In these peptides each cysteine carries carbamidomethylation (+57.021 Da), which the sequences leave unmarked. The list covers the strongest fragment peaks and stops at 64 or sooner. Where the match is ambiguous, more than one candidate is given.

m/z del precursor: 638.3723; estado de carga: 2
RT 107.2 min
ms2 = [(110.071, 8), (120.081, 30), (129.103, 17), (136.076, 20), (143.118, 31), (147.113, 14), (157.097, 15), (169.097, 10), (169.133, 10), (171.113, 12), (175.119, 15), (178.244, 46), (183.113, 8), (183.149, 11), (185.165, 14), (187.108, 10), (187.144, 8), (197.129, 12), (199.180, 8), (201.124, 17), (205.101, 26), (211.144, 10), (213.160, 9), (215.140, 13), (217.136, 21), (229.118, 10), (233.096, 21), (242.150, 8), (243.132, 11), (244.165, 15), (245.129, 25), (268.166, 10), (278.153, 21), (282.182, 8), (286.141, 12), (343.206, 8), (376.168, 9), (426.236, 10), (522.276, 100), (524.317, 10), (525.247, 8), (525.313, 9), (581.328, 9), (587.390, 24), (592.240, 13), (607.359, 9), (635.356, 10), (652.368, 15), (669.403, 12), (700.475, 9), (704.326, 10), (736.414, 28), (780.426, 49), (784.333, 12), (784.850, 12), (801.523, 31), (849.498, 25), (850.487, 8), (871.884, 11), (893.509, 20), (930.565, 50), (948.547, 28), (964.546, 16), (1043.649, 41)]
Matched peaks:
m/z 175.119: y1 +R
m/z 587.390: y5
m/z 700.475: y6 +I
m/z 801.523: y7 +T
m/z 930.565: y8 +E
m/z 1043.649: y9 +I
m/z 233.096: b2 +TM
m/z 205.101: a2
Plausible peptides:
#1 TMIETIISVLR | 99%
Chemical formula: C56H102N14O17S
Error: +2.5 ppm
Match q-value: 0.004
Precursor neutral mass: 1274.730 Da
Stretches of unproven order: T1-M2, I7-L10

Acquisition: The sample comes from Moorella thermoacetica ATCC 39073. Sample details: strain: ATCC 39073. Proteins were subjected to digestion with trypsin. These are HCD spectra acquired on Orbitrap Fusion Lumos.